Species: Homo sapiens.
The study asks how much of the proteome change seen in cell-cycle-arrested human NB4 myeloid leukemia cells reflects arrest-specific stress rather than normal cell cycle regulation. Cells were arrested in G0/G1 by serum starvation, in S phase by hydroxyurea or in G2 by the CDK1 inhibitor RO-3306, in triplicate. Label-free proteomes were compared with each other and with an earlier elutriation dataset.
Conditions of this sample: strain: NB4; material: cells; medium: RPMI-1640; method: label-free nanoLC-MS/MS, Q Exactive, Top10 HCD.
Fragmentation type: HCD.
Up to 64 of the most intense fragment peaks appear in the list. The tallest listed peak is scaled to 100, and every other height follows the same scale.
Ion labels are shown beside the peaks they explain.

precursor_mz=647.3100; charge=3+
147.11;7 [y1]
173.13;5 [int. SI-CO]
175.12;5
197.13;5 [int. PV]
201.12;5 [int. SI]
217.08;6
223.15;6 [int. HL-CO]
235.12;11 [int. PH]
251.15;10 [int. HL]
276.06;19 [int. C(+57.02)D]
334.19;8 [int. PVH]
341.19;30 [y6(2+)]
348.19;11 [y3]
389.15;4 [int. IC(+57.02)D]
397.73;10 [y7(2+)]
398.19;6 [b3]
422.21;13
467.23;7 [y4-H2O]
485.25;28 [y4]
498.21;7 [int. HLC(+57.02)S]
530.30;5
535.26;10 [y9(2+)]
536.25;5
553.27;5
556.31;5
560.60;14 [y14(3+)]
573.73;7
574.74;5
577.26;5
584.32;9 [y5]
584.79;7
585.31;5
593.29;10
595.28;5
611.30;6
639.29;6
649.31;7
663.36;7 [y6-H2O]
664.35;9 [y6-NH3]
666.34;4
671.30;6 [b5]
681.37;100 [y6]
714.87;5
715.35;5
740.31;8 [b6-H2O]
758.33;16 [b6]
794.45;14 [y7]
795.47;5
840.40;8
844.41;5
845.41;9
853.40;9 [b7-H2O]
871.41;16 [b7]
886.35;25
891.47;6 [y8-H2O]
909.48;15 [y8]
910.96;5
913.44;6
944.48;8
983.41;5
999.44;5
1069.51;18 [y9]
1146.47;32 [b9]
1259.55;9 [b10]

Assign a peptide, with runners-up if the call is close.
{"YPHLC(+57.02)SIC(+57.02)DLPVHSNK": 0.99}